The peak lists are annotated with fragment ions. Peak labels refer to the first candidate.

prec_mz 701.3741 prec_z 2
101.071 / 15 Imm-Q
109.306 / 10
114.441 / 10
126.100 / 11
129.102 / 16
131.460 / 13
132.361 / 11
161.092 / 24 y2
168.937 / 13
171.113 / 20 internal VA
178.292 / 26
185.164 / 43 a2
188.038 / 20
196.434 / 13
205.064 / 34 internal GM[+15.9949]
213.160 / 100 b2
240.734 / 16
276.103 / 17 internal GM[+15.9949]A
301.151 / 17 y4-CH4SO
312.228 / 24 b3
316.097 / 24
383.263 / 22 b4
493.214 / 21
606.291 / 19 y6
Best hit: VLVAEVNALQGM[+15.9949]AA
Conf.: 0.80

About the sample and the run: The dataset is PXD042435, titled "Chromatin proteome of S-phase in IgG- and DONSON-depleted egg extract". The analysed material came from Xenopus laevis. Proteins were digested with trypsin. The data come from Orbitrap Fusion Lumos.